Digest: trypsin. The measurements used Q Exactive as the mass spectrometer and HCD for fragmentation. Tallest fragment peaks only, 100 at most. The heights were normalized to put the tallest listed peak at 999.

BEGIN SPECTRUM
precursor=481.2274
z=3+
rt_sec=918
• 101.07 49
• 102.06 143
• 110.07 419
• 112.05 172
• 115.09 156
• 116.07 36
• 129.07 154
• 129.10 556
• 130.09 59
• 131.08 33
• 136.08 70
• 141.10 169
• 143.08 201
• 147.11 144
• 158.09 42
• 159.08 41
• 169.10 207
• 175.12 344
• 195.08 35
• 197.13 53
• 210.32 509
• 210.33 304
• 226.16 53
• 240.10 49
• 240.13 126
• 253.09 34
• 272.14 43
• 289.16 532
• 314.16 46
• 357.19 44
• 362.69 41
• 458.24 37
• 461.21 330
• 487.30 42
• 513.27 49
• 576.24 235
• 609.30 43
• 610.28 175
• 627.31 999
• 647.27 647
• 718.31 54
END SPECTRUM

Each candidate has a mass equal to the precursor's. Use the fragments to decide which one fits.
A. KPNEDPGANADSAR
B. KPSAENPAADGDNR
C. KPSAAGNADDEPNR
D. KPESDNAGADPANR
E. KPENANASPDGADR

B, i.e. KPSAENPAADGDNR. b and y ions with a match: 2 for A, 11 for B, 3 for C, 3 for D and 2 for E.

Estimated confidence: 0.99
Marked peaks:
- 102.06: immonium E
- 115.09: int(AA-CO)
- 131.08: int(SA-CO)
- 141.10: int(PA-CO)
- 143.08: int(AA)
- 158.09: y1-NH3
- 159.08: int(SA)
- 169.10: int(PA)
- 175.12: y1
- 226.16: b2
- 240.13: int(PAA)
- 272.14: y2-NH3
- 289.16: y2
- 314.16: b6^2+
- 362.69: b7^2+
- 461.21: y4
- 513.27: b5
- 576.24: y5
- 609.30: b6-H2O
- 610.28: b6-NH3
- 627.31: b6
- 647.27: y6
- 718.31: y7